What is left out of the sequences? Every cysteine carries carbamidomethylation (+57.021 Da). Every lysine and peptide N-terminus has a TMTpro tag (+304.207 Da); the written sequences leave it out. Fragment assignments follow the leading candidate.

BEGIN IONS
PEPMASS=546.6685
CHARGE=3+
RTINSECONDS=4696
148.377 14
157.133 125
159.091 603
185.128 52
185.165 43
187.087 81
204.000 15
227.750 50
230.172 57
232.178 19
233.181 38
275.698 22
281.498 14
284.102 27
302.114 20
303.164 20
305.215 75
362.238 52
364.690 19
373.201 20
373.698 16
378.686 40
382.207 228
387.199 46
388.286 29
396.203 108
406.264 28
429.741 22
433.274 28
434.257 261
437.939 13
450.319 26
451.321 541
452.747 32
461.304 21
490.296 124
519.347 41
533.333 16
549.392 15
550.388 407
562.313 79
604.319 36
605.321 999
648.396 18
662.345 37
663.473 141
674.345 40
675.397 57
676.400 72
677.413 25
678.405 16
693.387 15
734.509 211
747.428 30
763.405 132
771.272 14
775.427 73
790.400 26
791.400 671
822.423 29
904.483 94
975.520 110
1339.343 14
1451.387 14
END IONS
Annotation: y1 451.321; y2 550.388; y2²⁺ 275.698; y3 663.473; y4 734.509; b1 362.238; b2 490.296; b3 605.321; b4 791.400; b5 904.483; b6 975.520; a4 763.405; int(IA-CO) 157.133; int(IA) 185.128; int(DW) 302.114; W immonium 159.091; tag ion 305.215
Candidate: GQDWIALVK
Certainty: 0.99
Monoisotopic mass: 1636.9798 Da | Error: +2.4 ppm | Backbone bonds with an ion: 8 of 8 | Source protein: Isoform 2 of PHD finger protein 20-like protein 1 (PHF20L1, A8MW92-2) | Organism: Homo sapiens | Neutral mass: 1636.984 Da

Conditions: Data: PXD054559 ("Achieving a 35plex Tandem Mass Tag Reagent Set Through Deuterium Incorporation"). Organism of origin: Homo sapiens. Experimental condition: material: cells. Digestion enzyme: trypsin. Fragmentation by HCD.